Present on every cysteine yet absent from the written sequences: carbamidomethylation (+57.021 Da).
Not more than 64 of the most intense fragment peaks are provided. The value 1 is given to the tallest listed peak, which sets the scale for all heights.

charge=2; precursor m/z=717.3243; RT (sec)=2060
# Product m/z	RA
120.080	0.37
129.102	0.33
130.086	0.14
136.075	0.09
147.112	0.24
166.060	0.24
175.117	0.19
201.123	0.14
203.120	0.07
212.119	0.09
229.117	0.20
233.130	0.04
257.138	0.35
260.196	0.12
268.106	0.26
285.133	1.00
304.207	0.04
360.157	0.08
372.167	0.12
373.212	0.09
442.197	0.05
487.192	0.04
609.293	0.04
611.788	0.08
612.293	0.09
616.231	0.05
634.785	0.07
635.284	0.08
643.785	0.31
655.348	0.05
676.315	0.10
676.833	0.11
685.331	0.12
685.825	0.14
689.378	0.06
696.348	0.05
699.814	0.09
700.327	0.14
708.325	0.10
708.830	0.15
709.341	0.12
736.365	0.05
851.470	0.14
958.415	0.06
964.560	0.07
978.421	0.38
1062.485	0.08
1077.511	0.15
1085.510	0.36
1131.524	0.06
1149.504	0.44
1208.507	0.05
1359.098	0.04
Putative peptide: FHSDEYM(ox)TFLK (prob. 0.99)
Calculated mass: 1432.6333 Da | Matched intensity: 58% | Bonds covered: 8 of 10 | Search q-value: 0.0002 | Protein: Histone deacetylase 1 (hda-1, O17695) | Residues: 71-81
Peak assignments:
120.08 F immonium
129.10 y1-H2O+
130.09 y1-NH3+
136.08 Y immonium
147.11 y1+
257.14 a2+
260.20 y2+
285.13 b2+
372.17 b3+
487.19 b4+
611.79 y10-CH4SO++
612.29 y10-CH4SO++ M+1
616.23 b5+
634.79 y10-H2O++
635.28 y10-NH3++
643.79 y10++
655.35 y5+
708.33 precursor-H2O++
708.83 precursor-H2O++ M+1
1062.49 y8+
1085.51 y9-CH4SO+
1131.52 y9-H2O+
1149.50 y9+

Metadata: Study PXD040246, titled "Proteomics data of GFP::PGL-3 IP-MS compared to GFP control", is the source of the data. The analysed material came from Caenorhabditis elegans. The sample: material: embryos; treatment: heat stress (26 °C); extract: GFP-Trap immunoprecipitation. Proteolysis: trypsin. The instrument was Orbitrap Exploris 480, and the fragmentation method was HCD.